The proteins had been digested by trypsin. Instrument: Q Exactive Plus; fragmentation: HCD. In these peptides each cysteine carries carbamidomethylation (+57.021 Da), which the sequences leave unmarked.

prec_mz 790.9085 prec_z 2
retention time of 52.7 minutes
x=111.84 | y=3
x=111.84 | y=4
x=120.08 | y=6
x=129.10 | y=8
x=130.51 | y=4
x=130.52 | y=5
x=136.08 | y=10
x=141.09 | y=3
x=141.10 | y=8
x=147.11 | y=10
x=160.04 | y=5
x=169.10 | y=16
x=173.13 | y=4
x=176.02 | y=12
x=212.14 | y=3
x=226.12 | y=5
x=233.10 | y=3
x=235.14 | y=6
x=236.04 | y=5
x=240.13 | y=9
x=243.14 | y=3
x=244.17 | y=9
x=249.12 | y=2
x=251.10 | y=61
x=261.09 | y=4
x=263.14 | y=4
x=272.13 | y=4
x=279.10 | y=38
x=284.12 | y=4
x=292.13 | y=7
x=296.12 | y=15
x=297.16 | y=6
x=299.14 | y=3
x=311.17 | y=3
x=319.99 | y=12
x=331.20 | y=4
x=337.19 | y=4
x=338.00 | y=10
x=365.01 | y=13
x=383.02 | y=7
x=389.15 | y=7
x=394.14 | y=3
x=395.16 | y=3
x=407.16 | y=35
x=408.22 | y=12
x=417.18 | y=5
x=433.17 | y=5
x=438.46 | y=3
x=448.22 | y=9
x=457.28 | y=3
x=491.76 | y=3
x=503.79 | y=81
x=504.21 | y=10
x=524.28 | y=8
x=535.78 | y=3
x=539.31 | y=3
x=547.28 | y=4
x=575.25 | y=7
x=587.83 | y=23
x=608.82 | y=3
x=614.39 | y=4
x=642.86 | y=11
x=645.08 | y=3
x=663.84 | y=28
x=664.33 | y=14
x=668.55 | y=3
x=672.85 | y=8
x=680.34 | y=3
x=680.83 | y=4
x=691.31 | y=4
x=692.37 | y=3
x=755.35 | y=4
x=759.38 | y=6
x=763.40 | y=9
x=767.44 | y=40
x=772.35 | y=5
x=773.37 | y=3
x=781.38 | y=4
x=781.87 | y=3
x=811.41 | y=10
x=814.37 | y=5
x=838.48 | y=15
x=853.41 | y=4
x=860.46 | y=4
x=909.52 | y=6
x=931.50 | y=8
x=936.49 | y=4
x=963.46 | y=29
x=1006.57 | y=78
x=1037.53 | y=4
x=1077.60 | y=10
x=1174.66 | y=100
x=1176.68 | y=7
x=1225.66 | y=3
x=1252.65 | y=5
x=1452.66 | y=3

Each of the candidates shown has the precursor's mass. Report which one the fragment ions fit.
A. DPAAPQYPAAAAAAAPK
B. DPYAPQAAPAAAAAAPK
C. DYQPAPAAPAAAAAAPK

Best fit: C

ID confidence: high, 99%
Ion assignments: 147.11: y(1) | 244.17: y(2) | 457.28: y(5) | 767.44: y(9) | 838.48: y(10) | 909.52: y(11) | 1006.57: y(12) | 503.79: y(12)++ | 1077.60: y(13) | 539.31: y(13)++ | 1174.66: y(14) | 587.83: y(14)++ | 279.10: b(2) | 407.16: b(3) | 504.21: b(4) | 575.25: b(5) | 814.37: b(8) | 129.10: y(1)-H2O | 261.09: b(2)-H2O | 389.15: b(3)-H2O | 251.10: a(2) | 141.10: int PA-CO | 169.10: int PA | 226.12: int QP | 240.13: int APA | 292.13: int YQ | 297.16: int QPA | 311.17: int APAA | 337.19: int PAPA | 408.22: int PAPAA | 136.08: immonium Y